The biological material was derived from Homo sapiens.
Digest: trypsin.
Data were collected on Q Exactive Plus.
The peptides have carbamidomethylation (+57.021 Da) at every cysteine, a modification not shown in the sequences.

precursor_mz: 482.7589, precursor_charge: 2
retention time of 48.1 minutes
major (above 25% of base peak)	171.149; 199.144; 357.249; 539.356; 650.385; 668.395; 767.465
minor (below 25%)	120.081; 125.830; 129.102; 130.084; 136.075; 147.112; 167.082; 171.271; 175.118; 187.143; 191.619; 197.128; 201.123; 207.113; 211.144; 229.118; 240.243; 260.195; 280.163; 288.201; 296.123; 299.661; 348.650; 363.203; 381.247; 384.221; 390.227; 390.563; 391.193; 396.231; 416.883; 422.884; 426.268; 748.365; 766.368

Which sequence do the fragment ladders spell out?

In neutral form, the 2+ precursor at m/z 482.7589 has a mass of 963.503 Da.

Start at 19.018 (water plus a proton) and follow the y series from the C-terminus:
y1 147.112: +128.094 = K
y2 260.195: +113.083 = L/I
y3 357.249: +97.054 = P
y ion 766.368: +409.119 = a gap, left open
Delta (MH+ - last y): 198.14 = a mass that would fit V + V

Combined: (198.14 Da)(409.119 Da)PLK. These steps give only the mass of each gap. Leu and Ile weigh the same, so both are written L.

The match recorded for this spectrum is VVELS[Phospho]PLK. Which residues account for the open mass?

198.14: VV, 198.137 by calculation
409.119: ELS[Phospho], 409.125 by calculation
The peptide's calculated mass is 963.504 Da.

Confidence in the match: high, 99%
Annotated peaks: 171.149 -> a2, 668.395 -> y6-98, 357.249 -> y3, 767.465 -> y7-98, 539.356 -> y5-98, 199.144 -> b2, 426.268 -> y4-98, 748.365 -> y6-18, 766.368 -> y6, 147.112 -> y1, 129.102 -> y1-18, 201.123 -> VE-28 internal, 130.084 -> y1-17, 211.144 -> PL internal, 260.195 -> y2, 229.118 -> VE internal